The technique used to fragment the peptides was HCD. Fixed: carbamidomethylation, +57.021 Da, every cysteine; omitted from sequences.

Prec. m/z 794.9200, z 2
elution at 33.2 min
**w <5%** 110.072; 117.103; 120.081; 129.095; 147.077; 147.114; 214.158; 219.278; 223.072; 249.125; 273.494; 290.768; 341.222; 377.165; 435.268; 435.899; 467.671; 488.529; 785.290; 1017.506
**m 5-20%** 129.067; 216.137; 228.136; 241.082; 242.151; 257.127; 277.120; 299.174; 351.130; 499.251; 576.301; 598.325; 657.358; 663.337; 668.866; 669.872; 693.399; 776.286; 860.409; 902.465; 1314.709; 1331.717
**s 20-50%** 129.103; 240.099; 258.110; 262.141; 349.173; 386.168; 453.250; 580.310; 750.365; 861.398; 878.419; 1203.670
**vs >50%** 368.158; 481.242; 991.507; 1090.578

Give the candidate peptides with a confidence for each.
1. EQQIVIQSSGGLSKD (99%)

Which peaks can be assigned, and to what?
ion	m/z
y2	262.141
y3	349.173
y6	576.301
y7	663.337
y8	750.365
y9	878.419
y10	991.507
y11	1090.578
y12	1203.670
y13	1331.717
b2	258.110
b3	386.168
b4	499.251
b5	598.325
y9-H2O	860.409
y9-NH3	861.398
y13-NH3	1314.709
y13-H2O(2+)	657.358
b2-H2O	240.099
b2-NH3	241.082
b3-H2O	368.158
b4-H2O	481.242
b5-H2O	580.310
b6-H2O	693.399
QI-CO internal	214.158
SK internal	216.137
GGL internal	228.136
QI internal	242.151
QQ internal	257.127
QIV internal	341.222

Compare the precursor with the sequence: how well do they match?
The calculated m/z is 794.9125, so the error is +9.5 ppm.

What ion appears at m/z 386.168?
At m/z 386.168 the ion is b3, which denotes the first 3 residues (EQQ), charge 1+.